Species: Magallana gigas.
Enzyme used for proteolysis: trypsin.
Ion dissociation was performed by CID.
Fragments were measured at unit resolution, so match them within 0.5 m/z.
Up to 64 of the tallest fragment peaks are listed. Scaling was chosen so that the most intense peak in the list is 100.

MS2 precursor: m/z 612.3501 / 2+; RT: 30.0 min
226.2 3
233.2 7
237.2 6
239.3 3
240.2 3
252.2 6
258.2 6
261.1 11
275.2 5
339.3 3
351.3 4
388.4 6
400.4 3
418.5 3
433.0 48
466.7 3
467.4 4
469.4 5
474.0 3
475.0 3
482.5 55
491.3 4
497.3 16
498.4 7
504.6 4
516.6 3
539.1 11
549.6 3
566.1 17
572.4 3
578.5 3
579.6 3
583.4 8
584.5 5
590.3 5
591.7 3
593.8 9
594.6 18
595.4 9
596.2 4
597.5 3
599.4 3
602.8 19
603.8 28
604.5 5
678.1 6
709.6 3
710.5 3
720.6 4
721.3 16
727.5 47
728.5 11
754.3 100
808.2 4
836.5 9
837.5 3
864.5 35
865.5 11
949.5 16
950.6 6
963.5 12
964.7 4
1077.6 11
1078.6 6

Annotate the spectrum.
{"y2 +QK": 275.2, "y3 +I": 388.4, "y6 +NPQ": 727.5, "y7 +H": 864.5, "y7^2+": 433.0, "y8 +V": 963.5, "y8^2+": 482.5, "b2 +FL": 261.1, "b4 +VH": 497.3, "b7 +NPQ": 836.5, "b8 +I": 949.5, "b9 +Q": 1077.6, "y2-17": 258.2, "a2": 233.2, "a4": 469.4, "a5": 583.4, "y9^2+ or b9^2+": 539.1, "y6 isotope": 728.5, "b7 isotope": 837.5, "y7 isotope": 865.5, "b8 isotope": 950.6, "y8 isotope": 964.7, "b9 isotope": 1078.6}

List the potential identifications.
FLVHNPQIQK
Probability correct: 0.99